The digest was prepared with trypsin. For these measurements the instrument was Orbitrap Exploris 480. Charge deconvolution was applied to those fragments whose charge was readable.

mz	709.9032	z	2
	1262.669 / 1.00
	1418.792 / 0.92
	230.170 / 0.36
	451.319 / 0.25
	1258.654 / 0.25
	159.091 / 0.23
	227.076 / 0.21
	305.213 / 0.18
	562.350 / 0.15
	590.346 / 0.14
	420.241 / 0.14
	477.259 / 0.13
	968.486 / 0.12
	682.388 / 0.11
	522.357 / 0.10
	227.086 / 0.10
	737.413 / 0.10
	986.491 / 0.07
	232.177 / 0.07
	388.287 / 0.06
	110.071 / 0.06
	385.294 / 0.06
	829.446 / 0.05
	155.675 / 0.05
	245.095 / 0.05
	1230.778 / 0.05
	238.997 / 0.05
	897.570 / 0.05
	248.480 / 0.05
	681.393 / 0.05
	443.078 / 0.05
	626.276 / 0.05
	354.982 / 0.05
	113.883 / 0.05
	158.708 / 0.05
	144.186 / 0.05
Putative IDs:
#1 [TMTpro]-DGLFC[Carbamidomethyl]AK[TMTpro], probability 0.99
Modified residues: a TMTpro tag on the N-terminus, carbamidomethylation on C5 and a TMTpro tag on K7
Precursor error: +2.4 ppm
Bond coverage: 6 of 6
Observed mass: 1417.792 Da
Explained peaks: 451.319 is y1, 522.357 is y2, 682.388 is y3, 420.241 is b1, 477.259 is b2, 590.346 is b3, 737.413 is b4, 968.486 is b6, 562.350 is a3, 1418.792 is p, 305.213 is whole tag